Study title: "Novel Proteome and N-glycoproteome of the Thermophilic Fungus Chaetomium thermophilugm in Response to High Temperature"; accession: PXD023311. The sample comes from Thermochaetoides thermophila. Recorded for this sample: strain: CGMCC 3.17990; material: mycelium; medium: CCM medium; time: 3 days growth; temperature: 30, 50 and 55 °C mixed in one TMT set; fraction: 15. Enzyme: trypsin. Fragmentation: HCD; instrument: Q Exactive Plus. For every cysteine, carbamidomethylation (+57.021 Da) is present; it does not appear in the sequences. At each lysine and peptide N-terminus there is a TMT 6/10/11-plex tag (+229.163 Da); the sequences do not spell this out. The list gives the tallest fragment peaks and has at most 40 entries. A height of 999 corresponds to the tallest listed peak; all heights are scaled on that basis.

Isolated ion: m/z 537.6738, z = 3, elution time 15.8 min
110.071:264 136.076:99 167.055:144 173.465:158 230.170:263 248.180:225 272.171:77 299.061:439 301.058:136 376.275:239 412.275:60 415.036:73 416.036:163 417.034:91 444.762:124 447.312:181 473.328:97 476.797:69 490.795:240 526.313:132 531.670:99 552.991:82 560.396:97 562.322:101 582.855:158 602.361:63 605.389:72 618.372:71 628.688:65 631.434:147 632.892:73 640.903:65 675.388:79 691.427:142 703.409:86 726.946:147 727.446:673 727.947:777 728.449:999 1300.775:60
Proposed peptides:
1. TKYEALAK, probability 99%
Modified residues: only the fixed ones | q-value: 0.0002 | Protein: Uncharacterized protein (CTHT_0011900, G0S106) | Location: 445-452 | Species: Chaetomium thermophilum | Residues whose order the peaks leave open: K2-E4
Assigned peaks: 136.076 is immonium Y, 230.170 is intact tag, 376.275 is y1, 447.312 is y2, 490.795 is b4++, 526.313 is b5++, 531.670 is prec-H2O+++, 560.396 is y3, 582.855 is b6++, 618.372 is b7++, 631.434 is y4, 640.903 is y7++